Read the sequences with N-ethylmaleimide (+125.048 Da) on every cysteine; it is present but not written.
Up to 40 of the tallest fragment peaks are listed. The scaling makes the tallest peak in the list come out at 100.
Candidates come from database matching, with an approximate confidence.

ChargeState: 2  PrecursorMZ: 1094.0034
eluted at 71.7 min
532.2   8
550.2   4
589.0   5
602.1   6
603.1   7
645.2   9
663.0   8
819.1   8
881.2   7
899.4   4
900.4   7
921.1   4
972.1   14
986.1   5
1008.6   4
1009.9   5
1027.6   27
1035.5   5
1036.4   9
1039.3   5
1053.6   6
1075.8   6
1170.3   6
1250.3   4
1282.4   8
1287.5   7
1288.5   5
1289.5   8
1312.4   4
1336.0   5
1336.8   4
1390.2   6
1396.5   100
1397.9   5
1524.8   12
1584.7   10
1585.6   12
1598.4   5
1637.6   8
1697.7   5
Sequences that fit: {"VATYDLKPEMSAYEVCDK": "high"}
Modifications: only the fixed ones | Molecular formula: C96H147N21O33S2 | Backbone bonds with an ion: 8 of 17 | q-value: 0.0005 | Measured neutral mass: 2185.992 Da | Order not shown by the fragments: V1-D5, P8-E9, S11-A12, Y13-E14, C16-K18
Peak identities:
* 589.0 = y4
* 881.2 = y6
* 1039.3 = y8
* 1170.3 = y9
* 1396.5 = y11
* 1524.8 = y12
* 1637.6 = y13
* 819.1 = y13++
* 550.2 = b5
* 1598.4 = b14
* 1697.7 = b15
* 1282.4 = y10-NH3
* 532.2 = b5-H2O
* 645.2 = b6-H2O
* 1289.5 = b12-NH3

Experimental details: Enzyme used for proteolysis: trypsin. Instrument and fragmentation method: Orbitrap Fusion Lumos, CID. Fragments were measured at unit resolution, so match them within 0.5 m/z.